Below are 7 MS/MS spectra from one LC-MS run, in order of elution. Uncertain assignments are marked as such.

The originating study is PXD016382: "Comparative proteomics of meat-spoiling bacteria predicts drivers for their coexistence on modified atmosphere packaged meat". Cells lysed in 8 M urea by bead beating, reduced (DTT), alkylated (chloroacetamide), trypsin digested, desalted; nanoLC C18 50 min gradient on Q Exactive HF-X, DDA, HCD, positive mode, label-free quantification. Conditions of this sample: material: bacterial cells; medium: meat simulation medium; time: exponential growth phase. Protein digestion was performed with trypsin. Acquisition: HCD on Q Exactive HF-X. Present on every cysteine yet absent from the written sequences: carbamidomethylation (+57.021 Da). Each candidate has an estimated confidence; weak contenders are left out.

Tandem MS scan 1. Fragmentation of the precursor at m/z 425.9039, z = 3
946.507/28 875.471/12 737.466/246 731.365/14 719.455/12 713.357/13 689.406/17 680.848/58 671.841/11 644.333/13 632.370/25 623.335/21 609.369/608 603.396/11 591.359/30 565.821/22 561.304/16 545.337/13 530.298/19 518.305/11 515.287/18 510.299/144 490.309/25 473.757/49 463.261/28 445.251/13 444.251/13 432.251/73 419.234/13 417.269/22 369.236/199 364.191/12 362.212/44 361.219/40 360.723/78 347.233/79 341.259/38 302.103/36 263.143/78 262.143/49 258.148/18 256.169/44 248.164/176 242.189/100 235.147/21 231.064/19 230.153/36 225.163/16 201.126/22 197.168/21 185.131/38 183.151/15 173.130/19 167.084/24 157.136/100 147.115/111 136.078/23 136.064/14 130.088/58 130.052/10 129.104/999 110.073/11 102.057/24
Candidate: KVSEAESIAVDK (confidence 90%)
Mods: none
Calculated mass: 1274.6718 Da
From protein: Protein RecA (recA, A0AAW9K4X1)
Precursor neutral mass: 1274.690 Da
Interpreted peaks: 102.057 immonium E | 129.104 y1-H2O | 130.088 y1-NH3 | 147.115 y1 | 258.148 b5^2 | 262.143 y2 | 432.251 y4 | 444.251 b4 | 515.287 b5 | 545.337 y5 | 632.370 y6 | 644.333 b6 | 713.357 b7-H2O | 731.365 b7

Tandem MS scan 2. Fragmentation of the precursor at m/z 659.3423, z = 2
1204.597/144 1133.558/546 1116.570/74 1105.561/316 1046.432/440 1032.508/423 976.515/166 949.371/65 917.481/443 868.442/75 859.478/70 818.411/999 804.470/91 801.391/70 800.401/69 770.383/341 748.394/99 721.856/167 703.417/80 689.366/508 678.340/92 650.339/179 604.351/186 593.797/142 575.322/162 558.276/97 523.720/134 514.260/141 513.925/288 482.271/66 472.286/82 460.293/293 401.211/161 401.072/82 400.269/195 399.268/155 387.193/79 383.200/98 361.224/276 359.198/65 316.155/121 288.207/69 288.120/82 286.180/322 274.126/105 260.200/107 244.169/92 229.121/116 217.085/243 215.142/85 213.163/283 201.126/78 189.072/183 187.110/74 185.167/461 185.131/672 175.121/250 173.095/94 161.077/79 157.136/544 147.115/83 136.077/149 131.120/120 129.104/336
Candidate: LATDVENDVSVR (confidence 99%)
Mods: none
Calculated mass: 1316.6572 Da
Precursor neutral mass: 1316.670 Da
Interpreted peaks: 157.136 a2 | 173.095 int AT | 175.121 y1 | 185.131 b2 | 187.110 int VS | 201.126 int VE-CO | 217.085 int TD | 229.121 int VE | 286.180 b3 | 316.155 int TDV | 361.224 y3 | 383.200 b4-H2O | 387.193 int ATDV | 401.211 b4 | 460.293 y4 | 482.271 b5-H2O | 558.276 y10-H2O^2 | 575.322 y5 | 593.797 y11-H2O^2 | 650.339 p-H2O^2 | 689.366 y6 | 800.401 y7-H2O | 801.391 y7-NH3 | 818.411 y7 | 917.481 y8 | 1032.508 y9 | 1133.558 y10 | 1204.597 y11
Apparently also in the isolation window: LVEGDTVTGTVAR (2+), giving 213.163 b2 | 514.260 b5 | 604.351 y6 | 703.417 y7 | 804.470 y8 | 976.515 y10 | 1105.561 y11

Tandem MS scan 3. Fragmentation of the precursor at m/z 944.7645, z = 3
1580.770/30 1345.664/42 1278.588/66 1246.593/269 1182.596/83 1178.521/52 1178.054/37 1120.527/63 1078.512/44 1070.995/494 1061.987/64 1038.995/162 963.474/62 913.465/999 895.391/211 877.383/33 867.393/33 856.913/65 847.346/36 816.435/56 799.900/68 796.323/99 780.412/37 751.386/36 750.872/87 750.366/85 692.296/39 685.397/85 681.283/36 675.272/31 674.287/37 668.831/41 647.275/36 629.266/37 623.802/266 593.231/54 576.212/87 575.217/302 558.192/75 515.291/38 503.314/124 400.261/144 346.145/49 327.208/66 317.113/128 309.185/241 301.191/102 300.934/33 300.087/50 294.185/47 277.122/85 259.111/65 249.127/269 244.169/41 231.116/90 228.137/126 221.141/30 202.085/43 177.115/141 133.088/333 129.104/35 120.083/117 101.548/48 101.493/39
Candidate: EFSNDVPTETHDDVPADM[+15.9949]MGLDVGPK (confidence 95%); or EFSNDVPTETHDDVPADMM[+15.9949]GLDVGPK (confidence 5%)
These differ only in where the modification sits.
Mods: oxidation on M18
Calculated mass: 2831.2266 Da
From protein: Phosphoglycerate kinase (pgk, A0AAW9JT32)
Precursor neutral mass: 2831.272 Da
Interpreted peaks (best match): 120.083 immonium F | 129.104 y1-H2O | 202.085 int SN | 244.169 y2 | 249.127 a2 | 259.111 b2-H2O | 277.122 b2 | 301.191 y3 | 317.113 int SND | 346.145 b3-H2O | 400.261 y4 | 515.291 y5 | 575.217 b5-H2O | 593.231 b5 | 623.802 y12^2 | 674.287 b6-H2O | 675.272 b6-NH3 | 685.397 y7 | 692.296 b6 | 816.435 y8 | 963.474 y9 | 1038.995 y20-CH4SO^2 | 1061.987 y20-H2O^2 | 1070.995 y20^2 | 1078.512 y10 | 1120.527 y21^2 | 1178.054 y22^2 | 1182.596 y12-CH4SO | 1246.593 y12 | 1278.588 y24^2 | 1345.664 y13

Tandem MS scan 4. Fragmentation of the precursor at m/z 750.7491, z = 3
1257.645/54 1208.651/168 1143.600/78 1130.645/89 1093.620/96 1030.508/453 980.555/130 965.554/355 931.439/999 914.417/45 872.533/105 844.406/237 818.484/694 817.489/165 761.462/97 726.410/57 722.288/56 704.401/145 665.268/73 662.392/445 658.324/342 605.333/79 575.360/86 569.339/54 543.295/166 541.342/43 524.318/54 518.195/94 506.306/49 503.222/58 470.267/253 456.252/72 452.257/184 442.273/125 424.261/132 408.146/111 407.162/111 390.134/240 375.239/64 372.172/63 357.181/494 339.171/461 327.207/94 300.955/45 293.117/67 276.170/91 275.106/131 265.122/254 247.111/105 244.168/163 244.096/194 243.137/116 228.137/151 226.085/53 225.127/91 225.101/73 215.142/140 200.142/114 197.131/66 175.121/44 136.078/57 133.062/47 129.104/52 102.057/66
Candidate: ENETVLIHAGASGVGTAAIQLAK (confidence 60%); or KTQKQPVEASAGNGGSGGVRPPK (confidence 5%); or something unlisted (confidence 35%)
More than one sequence is compatible with the scan.
Precursor neutral mass: 2249.225 Da
Interpreted peaks (best match): 102.057 a1 | 129.104 y1-H2O | 226.085 b2-H2O | 244.096 b2 | 442.273 y4-NH3 | 726.410 y16^2 | 872.533 y9

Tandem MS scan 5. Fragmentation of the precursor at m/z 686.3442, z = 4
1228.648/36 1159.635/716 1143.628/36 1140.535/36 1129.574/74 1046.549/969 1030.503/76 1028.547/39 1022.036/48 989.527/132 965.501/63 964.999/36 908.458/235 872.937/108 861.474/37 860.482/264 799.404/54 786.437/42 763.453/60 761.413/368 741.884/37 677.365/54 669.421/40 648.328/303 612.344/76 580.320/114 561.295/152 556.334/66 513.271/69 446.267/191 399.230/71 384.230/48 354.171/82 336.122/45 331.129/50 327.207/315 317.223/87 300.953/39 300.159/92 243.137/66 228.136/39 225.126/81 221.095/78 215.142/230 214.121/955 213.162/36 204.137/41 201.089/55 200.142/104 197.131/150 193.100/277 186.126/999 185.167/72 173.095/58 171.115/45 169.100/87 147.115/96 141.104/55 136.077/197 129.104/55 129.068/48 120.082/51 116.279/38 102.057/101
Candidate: EIEAGAENIAFDEHEEDRIVASIGK (confidence 90%)
Mods: none
Calculated mass: 2741.3144 Da
From protein: Uncharacterized protein (RAK27_00525, A0AAW9JUH6)
Precursor neutral mass: 2741.348 Da
Interpreted peaks: 102.057 a1 | 120.082 immonium F | 129.104 y1-H2O | 147.115 y1 | 186.126 y2-H2O | 204.137 y2 | 215.142 a2 | 225.126 b2-H2O | 243.137 b2 | 317.223 y3 | 354.171 b3-H2O | 677.365 y12^2 | 741.884 y13^2 | 799.404 y14^2 | 872.937 y15^2 | 908.458 y16^2 | 964.999 y17^2 | 965.501 y17^2 isotope | 1022.036 y18^2

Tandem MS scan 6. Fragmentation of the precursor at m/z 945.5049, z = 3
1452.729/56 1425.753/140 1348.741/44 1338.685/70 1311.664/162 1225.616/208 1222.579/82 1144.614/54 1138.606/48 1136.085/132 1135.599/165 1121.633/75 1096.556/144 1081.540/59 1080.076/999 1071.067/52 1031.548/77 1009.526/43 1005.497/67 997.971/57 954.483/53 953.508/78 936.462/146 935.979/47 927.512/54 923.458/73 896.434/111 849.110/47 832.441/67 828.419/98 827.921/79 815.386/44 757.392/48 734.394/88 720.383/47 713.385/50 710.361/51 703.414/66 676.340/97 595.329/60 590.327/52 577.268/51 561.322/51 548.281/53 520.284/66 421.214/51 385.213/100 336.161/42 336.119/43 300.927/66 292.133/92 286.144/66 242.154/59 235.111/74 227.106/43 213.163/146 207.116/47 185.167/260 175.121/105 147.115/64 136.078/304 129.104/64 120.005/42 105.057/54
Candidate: VLGDYQPGVLETHPNHFVQWASLAR (confidence 90%)
Mods: none
Calculated mass: 2833.4300 Da
From protein: Acyl-CoA synthetase (RAK27_14900, A0AAW9JZ88)
Precursor neutral mass: 2833.493 Da
Interpreted peaks: 136.078 immonium Y | 175.121 y1 | 185.167 a2 | 213.163 b2 | 286.144 int LGD | 292.133 int YQ | 385.213 b4 | 520.284 a5 | 548.281 b5 | 676.340 b6 | 713.385 y12^2 | 832.441 y14^2 | 953.508 y16^2 | 1031.548 y18^2 | 1071.067 y19-H2O^2 | 1080.076 y19^2 | 1135.599 y20-NH3^2 | 1311.664 y23^2 | 1425.753 y12

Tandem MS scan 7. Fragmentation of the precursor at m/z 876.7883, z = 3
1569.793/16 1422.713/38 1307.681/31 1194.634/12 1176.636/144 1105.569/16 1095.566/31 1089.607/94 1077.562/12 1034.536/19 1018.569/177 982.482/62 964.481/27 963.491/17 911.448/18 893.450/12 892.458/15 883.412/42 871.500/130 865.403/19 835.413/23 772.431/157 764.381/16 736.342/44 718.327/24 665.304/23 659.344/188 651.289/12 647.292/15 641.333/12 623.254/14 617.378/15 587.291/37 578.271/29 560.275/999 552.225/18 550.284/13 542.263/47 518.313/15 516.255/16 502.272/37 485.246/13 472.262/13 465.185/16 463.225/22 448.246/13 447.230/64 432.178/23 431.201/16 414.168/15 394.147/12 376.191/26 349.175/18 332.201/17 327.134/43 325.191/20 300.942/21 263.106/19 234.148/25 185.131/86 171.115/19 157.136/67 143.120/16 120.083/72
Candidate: GLAQTVDM[+15.9949]AHEIGIAAAAMEAIVSDK (confidence 90%)
Mods: oxidation on M8
Calculated mass: 2627.2935 Da
From protein: Glutamine--fructose-6-phosphate aminotransferase [isomerizing] (glmS, A0AAW9JYT9)
Precursor neutral mass: 2627.343 Da
Interpreted peaks: 143.120 a2 | 171.115 b2 | 349.175 y3 | 448.246 y4 | 892.458 y8 | 963.491 y9 | 1034.536 y10 | 1105.569 y11
Apparently also in the isolation window: ALFDMSAFVLVPGGDSK (2+), giving 185.131 b2 | 234.148 y2 | 332.201 b3 | 447.230 b4 | 560.275 y6 | 578.271 b5 | 659.344 y7 | 665.304 b6 | 736.342 b7 | 772.431 y8 | 871.500 y9 | 883.412 b8 | 982.482 b9 | 1018.569 y10 | 1089.607 y11 | 1095.566 b10 | 1176.636 y12 | 1194.634 b11 | 1307.681 y13 | 1422.713 y14